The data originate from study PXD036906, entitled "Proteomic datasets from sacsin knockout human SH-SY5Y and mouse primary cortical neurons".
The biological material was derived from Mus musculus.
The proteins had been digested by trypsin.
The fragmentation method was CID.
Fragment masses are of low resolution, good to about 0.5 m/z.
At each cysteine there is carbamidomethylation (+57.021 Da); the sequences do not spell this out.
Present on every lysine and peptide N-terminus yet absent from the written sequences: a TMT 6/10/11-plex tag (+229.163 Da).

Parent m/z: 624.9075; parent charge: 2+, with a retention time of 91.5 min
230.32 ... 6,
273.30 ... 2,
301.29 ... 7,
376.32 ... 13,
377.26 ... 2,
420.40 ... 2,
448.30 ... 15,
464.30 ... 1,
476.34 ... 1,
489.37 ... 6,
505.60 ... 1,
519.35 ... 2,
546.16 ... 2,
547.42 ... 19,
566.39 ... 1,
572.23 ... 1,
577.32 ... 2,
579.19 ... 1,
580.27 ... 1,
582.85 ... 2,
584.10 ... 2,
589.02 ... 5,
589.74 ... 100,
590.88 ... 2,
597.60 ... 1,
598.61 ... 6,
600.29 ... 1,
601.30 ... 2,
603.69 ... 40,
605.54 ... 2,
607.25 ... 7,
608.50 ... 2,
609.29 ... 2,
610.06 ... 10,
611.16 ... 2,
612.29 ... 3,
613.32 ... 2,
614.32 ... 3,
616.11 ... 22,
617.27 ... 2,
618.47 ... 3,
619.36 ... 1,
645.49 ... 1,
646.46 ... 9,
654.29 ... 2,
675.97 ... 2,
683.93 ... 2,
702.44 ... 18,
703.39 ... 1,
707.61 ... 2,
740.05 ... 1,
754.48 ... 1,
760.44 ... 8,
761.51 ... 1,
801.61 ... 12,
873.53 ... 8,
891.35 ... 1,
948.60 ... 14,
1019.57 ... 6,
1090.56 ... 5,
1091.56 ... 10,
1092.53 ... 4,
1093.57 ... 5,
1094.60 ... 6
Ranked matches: {"AFVVNIK": "secure, 99%"}
Mods: only the fixed ones
Elemental formula: C54[13C]8H103N11[15N]2O13
Monoisotopic mass: 1247.8007 Da
Cleavages seen: 6 of 6
Taxon: Mus musculus
Neutral mass: 1247.800 Da
Residues whose order the peaks leave open: none
Assigned peaks:
301.29 → b1
376.32 → y1
377.26 → y1 isotope
420.40 → a2
448.30 → b2
489.37 → y2
547.42 → b3
616.11 → precursor-H2O++
618.47 → a4
646.46 → b4
702.44 → y4
703.39 → y4 isotope
760.44 → b5
761.51 → b5 isotope
801.61 → y5
873.53 → b6
948.60 → y6